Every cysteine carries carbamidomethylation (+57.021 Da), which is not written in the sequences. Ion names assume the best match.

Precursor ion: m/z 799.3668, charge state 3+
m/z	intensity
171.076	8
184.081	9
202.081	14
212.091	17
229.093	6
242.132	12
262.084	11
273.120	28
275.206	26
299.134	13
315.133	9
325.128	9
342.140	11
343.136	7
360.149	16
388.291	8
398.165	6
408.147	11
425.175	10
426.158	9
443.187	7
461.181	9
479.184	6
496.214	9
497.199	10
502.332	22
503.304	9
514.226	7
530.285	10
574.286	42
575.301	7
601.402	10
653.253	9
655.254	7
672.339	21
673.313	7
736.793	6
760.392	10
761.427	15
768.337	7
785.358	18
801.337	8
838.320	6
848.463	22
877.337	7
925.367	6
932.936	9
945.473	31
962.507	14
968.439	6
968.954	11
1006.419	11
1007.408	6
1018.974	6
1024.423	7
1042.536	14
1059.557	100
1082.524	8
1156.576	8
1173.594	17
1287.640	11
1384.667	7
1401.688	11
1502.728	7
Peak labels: 202.081 NS internal; 229.093 NN internal; 262.084 TC internal; 273.120 b3; 275.206 y2; 299.134 PNS internal; 342.140 b4-18; 343.136 NNN internal; 360.149 b4; 388.291 y3; 443.187 b5-18; 461.181 NSCV internal; 502.332 y4; 514.226 b6-18; 530.285 y9^2+; 601.402 y5; 761.427 y6; 848.463 y7; 877.337 b9-17; 932.936 y16^2+; 945.473 y8-17; 962.507 y8; 968.439 y17^2+; 1018.974 y18^2+; 1042.536 y9-17; 1059.557 y9; 1156.576 y10-17; 1173.594 y10; 1287.640 y11; 1384.667 y12-17; 1401.688 y12; 1502.728 y13
Putative IDs: {"TGNSTATCTTNNNPNSCVNIKK": 0.99}
Modified residues: only the fixed ones
Molecular formula: C93H158N32O38S2
Intensity explained: 60%
From protein: Potassium voltage-gated channel subfamily A member 3 (Kcna3, P16390)
Protein positions: 502-523
Observed mass: 2395.079 Da

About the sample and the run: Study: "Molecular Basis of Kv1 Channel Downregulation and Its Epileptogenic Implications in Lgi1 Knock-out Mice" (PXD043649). Taxon: Mus musculus. The enzyme used for digestion was trypsin. Instrument of acquisition: Q Exactive.